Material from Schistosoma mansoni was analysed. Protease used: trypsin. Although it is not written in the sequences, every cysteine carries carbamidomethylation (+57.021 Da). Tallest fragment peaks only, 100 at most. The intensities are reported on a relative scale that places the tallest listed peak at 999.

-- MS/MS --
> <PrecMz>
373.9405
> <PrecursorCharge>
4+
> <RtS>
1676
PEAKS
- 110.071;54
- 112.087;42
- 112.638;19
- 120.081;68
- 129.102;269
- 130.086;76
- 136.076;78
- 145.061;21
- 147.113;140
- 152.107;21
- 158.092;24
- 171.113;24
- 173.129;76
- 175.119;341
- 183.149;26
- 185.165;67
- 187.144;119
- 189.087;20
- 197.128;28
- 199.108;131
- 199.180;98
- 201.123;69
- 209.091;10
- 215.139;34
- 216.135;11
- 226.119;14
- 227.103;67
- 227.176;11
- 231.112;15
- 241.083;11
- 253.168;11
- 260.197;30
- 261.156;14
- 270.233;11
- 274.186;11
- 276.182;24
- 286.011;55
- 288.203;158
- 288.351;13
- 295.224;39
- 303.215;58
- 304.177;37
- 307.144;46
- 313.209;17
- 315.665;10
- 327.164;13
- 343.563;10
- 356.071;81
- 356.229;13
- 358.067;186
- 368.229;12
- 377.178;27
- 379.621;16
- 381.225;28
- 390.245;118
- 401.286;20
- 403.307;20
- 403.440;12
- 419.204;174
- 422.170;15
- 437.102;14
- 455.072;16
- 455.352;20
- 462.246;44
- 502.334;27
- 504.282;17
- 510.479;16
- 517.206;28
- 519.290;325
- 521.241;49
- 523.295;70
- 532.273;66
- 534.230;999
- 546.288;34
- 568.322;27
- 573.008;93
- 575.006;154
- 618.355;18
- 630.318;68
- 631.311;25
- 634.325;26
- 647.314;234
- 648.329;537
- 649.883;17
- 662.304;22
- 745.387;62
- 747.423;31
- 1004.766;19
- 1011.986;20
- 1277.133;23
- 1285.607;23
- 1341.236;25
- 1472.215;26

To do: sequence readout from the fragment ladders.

Precursor m/z 373.9405 at 4+ works out to 1491.733 Da neutral mass.

y-ion ladder, read starting at the C-terminus, from H2O plus a proton (19.018):
y1 175.119: +156.101 = R
y2 303.215: +128.096 = K
y3 390.245: +87.030 = S
y4 519.290: +129.045 = E
y5 648.329: +129.039 = E
y6 745.387: +97.058 = P
Remaining mass between the last y ion and MH+: 747.35 = a gap (residues unknown)

For the b series, read from the N-terminus and start from a proton (1.007):
b2 304.177: +303.170 = a gap, perhaps F + R
b3 419.204: +115.027 = D
b4 534.230: +115.026 = D
b5 647.314: +113.084 = L/I

The complement of y 745.387 lies 101.05 from b 647.314: T

The steps fix (303.170 Da)DDLTPEESKR, where a mass stands for residues that they leave open. Mass does not tell L from I, so L stands for either.

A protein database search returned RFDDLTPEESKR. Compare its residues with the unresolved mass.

303.170 = RF (calculated 303.170)
The peptide's calculated mass is 1491.732 Da.

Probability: 99%
Peak assignments: 112.087 [R-17 immonium], 120.081 [F immonium], 158.092 [y1-17], 171.113 [internal TP-28], 175.119 [y1], 187.144 [internal LT-28], 197.128 [internal LT-18], 199.108 [internal TP], 209.091 [internal PE-18], 215.139 [internal LT], 216.135 [internal SK], 227.103 [internal PE], 276.182 [a2], 303.215 [y2], 304.177 [b2], 315.665 [y5-18^2+], 390.245 [y3], 419.204 [b3], 517.206 [b4-17], 519.290 [y4], 534.230 [b4], 630.318 [y5-18], 631.311 [y5-17], 647.314 [b5], 648.329 [y5], 745.387 [y6]